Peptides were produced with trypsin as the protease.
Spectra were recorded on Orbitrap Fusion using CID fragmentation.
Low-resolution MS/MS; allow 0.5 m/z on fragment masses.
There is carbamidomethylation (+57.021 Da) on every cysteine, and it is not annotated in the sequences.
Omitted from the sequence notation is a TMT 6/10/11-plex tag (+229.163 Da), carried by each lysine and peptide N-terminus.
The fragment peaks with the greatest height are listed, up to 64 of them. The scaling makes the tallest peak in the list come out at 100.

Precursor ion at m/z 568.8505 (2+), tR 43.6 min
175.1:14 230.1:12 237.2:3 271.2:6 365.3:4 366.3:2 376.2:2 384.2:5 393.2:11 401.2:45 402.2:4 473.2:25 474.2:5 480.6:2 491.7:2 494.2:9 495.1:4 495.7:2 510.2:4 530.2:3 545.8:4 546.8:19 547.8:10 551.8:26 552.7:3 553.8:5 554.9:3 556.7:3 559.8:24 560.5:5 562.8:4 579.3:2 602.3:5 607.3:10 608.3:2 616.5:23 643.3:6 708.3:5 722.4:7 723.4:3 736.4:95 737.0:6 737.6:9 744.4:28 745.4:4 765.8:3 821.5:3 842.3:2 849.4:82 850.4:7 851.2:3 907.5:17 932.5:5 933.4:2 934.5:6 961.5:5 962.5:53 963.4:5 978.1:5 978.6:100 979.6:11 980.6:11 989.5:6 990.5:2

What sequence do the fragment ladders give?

The neutral mass of the precursor (m/z 568.8505, 2+) is 1135.686 Da.

From a start of water plus a proton (19.018), the y ions read from the C-terminal end:
y1 175.1: +156.1 = R
y3 401.2: +226.1 = a gap that could be E + P, or L/I + L/I
y4 530.2: +129.0 = E
y5 643.3: +113.1 = L/I
y6 744.4: +101.1 = T
MH+ exceeds the last y ion by 392.3, corresponding to Y with the terminal +229.16

b-ion series, N-terminus onward, starting at 1.007 (a proton):
b1 393.2: +392.2 = Y with the terminal +229.16
b2 494.2: +101.0 = T
b3 607.3: +113.1 = L/I
b4 736.4: +129.1 = E
b5 849.4: +113.0 = L/I
b6 962.5: +113.1 = L/I
Beyond the last b ion, up to the whole peptide (MH+, less water): 156.2 = R

Match: YTLELLR, calculated mass 1135.680 Da. These steps cannot tell L from I.

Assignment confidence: confident
Matched peaks:
m/z 175.1: y1+ +R
m/z 401.2: y3+ +LL
m/z 530.2: y4+ +E
m/z 643.3: y5+ +L
m/z 744.4: y6+ +T
m/z 393.2: b1+ +Y
m/z 494.2: b2+ +T
m/z 607.3: b3+ +L
m/z 736.4: b4+ +E
m/z 849.4: b5+ +L
m/z 962.5: b6+ +L
m/z 271.2: y2-NH3+
m/z 384.2: y3-NH3+
m/z 365.3: a1+
m/z 579.3: a3+
m/z 708.3: a4+
m/z 821.5: a5+
m/z 934.5: a6+
m/z 559.8: prec-H2O++
m/z 402.2: y3+ M+1
m/z 495.1: b2+ M+1
m/z 608.3: b3+ M+1
m/z 745.4: y6+ M+1
m/z 850.4: b5+ M+1
m/z 963.4: b6+ M+1